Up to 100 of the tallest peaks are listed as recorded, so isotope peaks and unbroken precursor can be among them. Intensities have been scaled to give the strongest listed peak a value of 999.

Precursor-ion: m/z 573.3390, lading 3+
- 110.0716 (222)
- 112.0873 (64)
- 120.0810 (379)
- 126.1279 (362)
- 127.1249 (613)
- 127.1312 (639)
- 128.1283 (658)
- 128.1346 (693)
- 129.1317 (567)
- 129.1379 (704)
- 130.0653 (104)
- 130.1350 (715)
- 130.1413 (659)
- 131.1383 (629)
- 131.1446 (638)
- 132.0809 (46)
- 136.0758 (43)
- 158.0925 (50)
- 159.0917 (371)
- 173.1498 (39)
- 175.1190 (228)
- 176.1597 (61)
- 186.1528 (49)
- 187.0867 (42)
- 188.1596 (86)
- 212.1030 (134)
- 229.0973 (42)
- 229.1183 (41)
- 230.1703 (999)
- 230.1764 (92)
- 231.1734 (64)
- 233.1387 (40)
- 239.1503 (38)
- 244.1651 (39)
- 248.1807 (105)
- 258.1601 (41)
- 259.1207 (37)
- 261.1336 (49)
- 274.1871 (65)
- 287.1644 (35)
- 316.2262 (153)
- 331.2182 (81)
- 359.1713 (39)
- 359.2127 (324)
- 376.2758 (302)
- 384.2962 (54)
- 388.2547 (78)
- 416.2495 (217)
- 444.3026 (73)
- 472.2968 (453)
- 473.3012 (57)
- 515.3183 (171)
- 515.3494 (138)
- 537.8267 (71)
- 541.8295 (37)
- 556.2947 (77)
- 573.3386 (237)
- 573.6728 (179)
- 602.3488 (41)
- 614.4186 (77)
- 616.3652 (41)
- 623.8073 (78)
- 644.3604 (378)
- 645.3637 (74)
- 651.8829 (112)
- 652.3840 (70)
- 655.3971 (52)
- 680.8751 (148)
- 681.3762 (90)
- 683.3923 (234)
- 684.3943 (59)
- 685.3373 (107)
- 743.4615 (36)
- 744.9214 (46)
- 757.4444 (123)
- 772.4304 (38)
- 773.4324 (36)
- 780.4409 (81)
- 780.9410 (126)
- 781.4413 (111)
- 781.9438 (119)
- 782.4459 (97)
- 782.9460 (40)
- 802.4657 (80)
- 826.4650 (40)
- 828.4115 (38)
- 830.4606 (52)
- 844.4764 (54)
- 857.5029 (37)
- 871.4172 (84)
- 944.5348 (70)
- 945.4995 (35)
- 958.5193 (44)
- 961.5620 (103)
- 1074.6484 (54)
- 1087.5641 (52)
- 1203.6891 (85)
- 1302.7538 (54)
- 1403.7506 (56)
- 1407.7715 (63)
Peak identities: 376.2758 y1 +K[+229.1629], 316.2262 y3++ +VR, 961.5620 y6 +SNE, 1074.6484 y7 +I, 537.8267 y7++, 1203.6891 y8 +E, 602.3488 y8++, 1302.7538 y9 +V, 651.8829 y9++, 416.2495 b1 +[+229.1629]-W, 515.3183 b2 +V, 644.3604 b3 +E, 757.4444 b4 +I, 844.4764 b5 +S, 958.5193 b6 +N, 1087.5641 b7 +E, 515.3494 y2-NH3, 614.4186 y3-NH3, 743.4615 y4-NH3, 857.5029 y5-NH3, 944.5348 y6-NH3, 826.4650 b5-H2O, 388.2547 a1, 616.3652 a3, 573.3386 parent+++, 112.0873 imm(R-NH3), 159.0917 imm(W), 230.1703 tag ion, 126.1279 reporter, 127.1249 reporter, 127.1312 reporter, 128.1283 reporter, 128.1346 reporter, 129.1317 reporter, 129.1379 reporter, 130.1350 reporter, 130.1413 reporter, 131.1383 reporter, 131.1446 reporter, 231.1734 tag ion iso1, 573.6728 parent+++ iso1, 645.3637 b3 iso1, 652.3840 y9++ iso1
Peptide candidates:
1. [+229.1629]-WVEISNEVRK[+229.1629] 0.99
Modifications: a TMT 6/10/11-plex tag on the N-terminus and a TMT 6/10/11-plex tag on K10
Chemical formula: C72[13C]8H130N18[15N]2O21
Monoisotopic mass: 1716.9928 Da
Cleavages seen: 8 of 9
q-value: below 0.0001
Species: Homo sapiens

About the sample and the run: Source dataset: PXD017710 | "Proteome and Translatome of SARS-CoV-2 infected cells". Source species: Homo sapiens. Protein digestion was performed with trypsin. The measurements used Q Exactive HF as the mass spectrometer and HCD for fragmentation.